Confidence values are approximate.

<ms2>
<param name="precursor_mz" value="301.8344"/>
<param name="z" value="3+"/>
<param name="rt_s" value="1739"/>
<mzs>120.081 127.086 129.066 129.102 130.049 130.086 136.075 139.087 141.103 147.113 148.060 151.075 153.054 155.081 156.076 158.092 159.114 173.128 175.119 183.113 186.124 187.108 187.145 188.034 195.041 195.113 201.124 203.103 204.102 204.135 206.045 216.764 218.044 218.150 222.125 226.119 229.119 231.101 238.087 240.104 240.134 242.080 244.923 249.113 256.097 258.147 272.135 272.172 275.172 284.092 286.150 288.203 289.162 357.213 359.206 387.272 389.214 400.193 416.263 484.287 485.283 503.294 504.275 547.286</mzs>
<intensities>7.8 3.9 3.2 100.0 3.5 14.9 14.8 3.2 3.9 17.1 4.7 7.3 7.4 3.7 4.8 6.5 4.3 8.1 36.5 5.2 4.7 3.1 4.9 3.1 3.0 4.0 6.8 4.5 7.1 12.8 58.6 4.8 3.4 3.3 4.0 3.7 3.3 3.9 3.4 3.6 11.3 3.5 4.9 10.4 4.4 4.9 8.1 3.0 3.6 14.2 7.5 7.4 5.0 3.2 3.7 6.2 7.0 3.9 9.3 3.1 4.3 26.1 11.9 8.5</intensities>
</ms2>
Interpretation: VEKSAGGAGK, probability 0.99
Mods: none; Formula: C37H66N12O14; Calculated monoisotopic mass: 902.4821 Da; Share of listed intensity explained: 33%; Bonds covered: 6 of 9; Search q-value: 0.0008; Cleavage: one end was not made by the enzyme; Residues the ladder does not order: V1-E2, S4-A5
Fragment annotation:
y(1)-H2O	129.102
y(1)-NH3	130.086
y(1)	147.113
y(2)-H2O	186.124
y(2)-NH3	187.108
y(5)^2	195.113
a(2)	201.124
y(2)	204.135
b(2)	229.119
b(5)^2	258.147
y(3)	275.172
b(3)	357.213
y(5)	389.214
y(7)	547.286

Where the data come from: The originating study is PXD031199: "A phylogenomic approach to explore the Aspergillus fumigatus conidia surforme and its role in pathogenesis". Experimental condition: material: conidial surface peptides (trypsin shaving); medium: potato dextrose agar. Cleaved with trypsin. The spectra were recorded on Q Exactive HF.